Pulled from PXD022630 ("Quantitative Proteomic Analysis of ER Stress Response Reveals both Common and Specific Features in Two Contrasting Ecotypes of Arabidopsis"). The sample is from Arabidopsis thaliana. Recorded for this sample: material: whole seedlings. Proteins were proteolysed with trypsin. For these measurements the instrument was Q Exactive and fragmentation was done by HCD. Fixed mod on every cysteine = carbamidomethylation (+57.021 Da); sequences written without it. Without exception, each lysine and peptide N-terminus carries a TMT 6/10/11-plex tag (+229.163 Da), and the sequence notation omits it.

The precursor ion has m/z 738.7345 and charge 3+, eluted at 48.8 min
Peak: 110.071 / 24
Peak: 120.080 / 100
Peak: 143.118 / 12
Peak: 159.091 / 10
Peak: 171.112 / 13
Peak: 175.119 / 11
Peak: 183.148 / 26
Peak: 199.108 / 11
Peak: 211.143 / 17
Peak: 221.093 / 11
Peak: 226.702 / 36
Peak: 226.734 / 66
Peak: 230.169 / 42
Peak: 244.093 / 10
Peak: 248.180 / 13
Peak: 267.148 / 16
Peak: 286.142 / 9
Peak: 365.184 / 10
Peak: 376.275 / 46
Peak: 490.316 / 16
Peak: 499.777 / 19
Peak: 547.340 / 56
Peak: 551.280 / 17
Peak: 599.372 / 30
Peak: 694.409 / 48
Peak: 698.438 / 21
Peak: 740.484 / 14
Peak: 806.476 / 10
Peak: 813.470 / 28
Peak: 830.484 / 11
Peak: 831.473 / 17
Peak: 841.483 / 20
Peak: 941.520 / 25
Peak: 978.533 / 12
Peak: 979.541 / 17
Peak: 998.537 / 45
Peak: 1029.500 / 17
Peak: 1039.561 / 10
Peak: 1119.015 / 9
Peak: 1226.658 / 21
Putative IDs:
- IQQVDQGIDFFFGNK (confident)
Chemical formula: C97[13C]8H158N22[15N]2O28 | Theoretical neutral mass: 2213.1886 Da | Precursor error: -3.1 ppm | Share of listed intensity explained: 57% | Observed mass: 2213.182 Da
Marked peaks:
Peak: 110.071 / 24 <n/a>
Peak: 120.080 / 100 <immonium F>
Peak: 143.118 / 12 <internal-GI-CO>
Peak: 159.091 / 10 <n/a>
Peak: 171.112 / 13 <internal-GI>
Peak: 175.119 / 11 <n/a>
Peak: 183.148 / 26 <n/a>
Peak: 199.108 / 11 <n/a>
Peak: 211.143 / 17 <n/a>
Peak: 221.093 / 11 <n/a>
Peak: 226.702 / 36 <n/a>
Peak: 226.734 / 66 <n/a>
Peak: 230.169 / 42 <intact tag>
Peak: 244.093 / 10 <internal-DQ>
Peak: 248.180 / 13 <n/a>
Peak: 267.148 / 16 <n/a>
Peak: 286.142 / 9 <internal-GID>
Peak: 365.184 / 10 <n/a>
Peak: 376.275 / 46 <y1>
Peak: 490.316 / 16 <y2>
Peak: 499.777 / 19 <n/a>
Peak: 547.340 / 56 <y3>
Peak: 551.280 / 17 <n/a>
Peak: 599.372 / 30 <b3>
Peak: 694.409 / 48 <y4>
Peak: 698.438 / 21 <b4>
Peak: 740.484 / 14 <n/a>
Peak: 806.476 / 10 <n/a>
Peak: 813.470 / 28 <b5>
Peak: 830.484 / 11 <n/a>
Peak: 831.473 / 17 <n/a>
Peak: 841.483 / 20 <y5>
Peak: 941.520 / 25 <b6>
Peak: 978.533 / 12 <n/a>
Peak: 979.541 / 17 <n/a>
Peak: 998.537 / 45 <b7>
Peak: 1029.500 / 17 <n/a>
Peak: 1039.561 / 10 <n/a>
Peak: 1119.015 / 9 <n/a>
Peak: 1226.658 / 21 <b9>